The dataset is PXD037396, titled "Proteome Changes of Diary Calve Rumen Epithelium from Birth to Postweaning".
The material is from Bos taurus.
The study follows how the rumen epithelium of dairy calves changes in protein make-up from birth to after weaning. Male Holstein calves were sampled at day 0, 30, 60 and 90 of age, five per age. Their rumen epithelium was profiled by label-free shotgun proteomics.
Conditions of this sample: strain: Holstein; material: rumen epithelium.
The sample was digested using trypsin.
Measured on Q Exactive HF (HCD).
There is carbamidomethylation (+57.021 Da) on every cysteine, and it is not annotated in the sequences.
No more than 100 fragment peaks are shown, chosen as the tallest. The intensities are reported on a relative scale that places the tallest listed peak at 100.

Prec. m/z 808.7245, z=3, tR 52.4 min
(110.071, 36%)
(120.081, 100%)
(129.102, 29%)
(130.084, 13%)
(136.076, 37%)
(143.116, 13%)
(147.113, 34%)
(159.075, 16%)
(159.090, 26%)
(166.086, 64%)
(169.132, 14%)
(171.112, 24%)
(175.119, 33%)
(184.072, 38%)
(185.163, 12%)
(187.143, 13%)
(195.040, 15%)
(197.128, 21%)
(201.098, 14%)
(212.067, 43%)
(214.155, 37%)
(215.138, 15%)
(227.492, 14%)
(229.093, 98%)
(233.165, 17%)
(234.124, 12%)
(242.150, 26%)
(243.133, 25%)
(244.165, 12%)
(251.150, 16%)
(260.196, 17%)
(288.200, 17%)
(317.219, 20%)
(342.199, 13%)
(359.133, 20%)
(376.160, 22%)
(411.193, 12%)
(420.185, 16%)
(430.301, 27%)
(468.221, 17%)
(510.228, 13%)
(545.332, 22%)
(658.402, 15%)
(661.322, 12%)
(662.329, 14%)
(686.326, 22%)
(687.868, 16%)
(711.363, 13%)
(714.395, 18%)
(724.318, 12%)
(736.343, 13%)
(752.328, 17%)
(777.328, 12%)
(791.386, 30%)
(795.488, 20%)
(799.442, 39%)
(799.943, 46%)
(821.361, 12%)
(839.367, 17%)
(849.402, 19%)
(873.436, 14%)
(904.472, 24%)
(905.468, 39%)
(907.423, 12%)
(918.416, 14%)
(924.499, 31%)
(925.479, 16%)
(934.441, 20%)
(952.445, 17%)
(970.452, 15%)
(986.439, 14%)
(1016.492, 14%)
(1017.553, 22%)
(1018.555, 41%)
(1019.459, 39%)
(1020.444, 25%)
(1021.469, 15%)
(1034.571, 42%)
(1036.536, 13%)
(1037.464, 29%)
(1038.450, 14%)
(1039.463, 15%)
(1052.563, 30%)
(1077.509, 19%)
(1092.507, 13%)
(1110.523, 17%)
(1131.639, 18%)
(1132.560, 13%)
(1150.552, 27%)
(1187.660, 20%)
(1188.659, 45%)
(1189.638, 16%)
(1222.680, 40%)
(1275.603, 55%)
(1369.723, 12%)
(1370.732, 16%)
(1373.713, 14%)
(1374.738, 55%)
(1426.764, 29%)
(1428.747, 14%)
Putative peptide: NNFSDTGNFGFGIQEHIDLGIK picked at isotope +1 (prob. 0.55); or NNFSDTGN(deam)FGFGIQEHIDLGIK (prob. 0.30)
Taxon: Bos taurus
Assignments for the leading candidate:
147.11	y1
260.20	y2
317.22	y3
430.30	y4
545.33	y5
658.40	y6
924.50	y8
1052.56	y9
1222.68	y11
1369.72	y12
1426.76	y13
229.09	b2
376.16	b3
129.10	y1-H2O
130.08	y1-NH3
1034.57	y9-H2O
212.07	b2-NH3
359.13	b3-NH3
201.10	a2
342.20	internal-IDL
420.19	internal-TGNF
110.07	H immonium
120.08	F immonium
1370.73	y12 M+1